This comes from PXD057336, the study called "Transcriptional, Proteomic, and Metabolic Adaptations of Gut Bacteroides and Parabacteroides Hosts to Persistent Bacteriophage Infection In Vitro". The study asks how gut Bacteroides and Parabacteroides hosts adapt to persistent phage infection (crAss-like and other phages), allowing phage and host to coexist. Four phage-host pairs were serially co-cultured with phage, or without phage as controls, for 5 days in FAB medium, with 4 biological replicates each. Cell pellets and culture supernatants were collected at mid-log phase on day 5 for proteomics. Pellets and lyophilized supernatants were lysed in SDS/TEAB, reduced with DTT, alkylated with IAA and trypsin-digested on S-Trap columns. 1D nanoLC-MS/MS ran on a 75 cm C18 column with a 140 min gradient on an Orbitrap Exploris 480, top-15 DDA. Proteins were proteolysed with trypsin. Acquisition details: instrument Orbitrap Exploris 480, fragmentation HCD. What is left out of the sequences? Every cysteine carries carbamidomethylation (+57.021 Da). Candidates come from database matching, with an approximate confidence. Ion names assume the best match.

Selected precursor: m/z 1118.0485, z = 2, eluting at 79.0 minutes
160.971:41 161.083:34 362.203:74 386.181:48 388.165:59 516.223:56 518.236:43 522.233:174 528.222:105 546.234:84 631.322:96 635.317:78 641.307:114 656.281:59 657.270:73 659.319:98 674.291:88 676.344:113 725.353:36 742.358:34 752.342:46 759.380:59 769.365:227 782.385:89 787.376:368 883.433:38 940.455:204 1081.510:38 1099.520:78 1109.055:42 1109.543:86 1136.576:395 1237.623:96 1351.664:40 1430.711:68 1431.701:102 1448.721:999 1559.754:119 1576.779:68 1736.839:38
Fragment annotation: y3 at 362.203, CGGL internal at 388.165, a6 at 518.236, y4 at 522.233, b6-H2O at 528.222, b6 at 546.234, a7 at 631.322, y5 at 635.317, b7-H2O at 641.307, b7 at 659.319, a8 at 759.380, b8-H2O at 769.365, y6 at 782.385, b8 at 787.376, y7 at 883.433, y8 at 940.455, b11-H2O at 1081.510, b11 at 1099.520, p-NH3++ at 1109.543, y10 at 1136.576, y11 at 1237.623, y12 at 1351.664, y13-H2O at 1430.711, y13-NH3 at 1431.701, y13 at 1448.721, y14-NH3 at 1559.754, y14 at 1576.779
Call: IGTCGGLQPNTPVGTFICSQK (almost certain, 99%)
Mods: only the fixed ones
Chemical formula: C95H155N27O31S2
Precursor mass error: +0.0 ppm
Matched intensity: 85%
Backbone bonds with an ion: 12 of 20
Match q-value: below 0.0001
Precursor neutral mass: 2234.082 Da
Residues the ladder does not order: I1-G6, P12-V13, S19-K21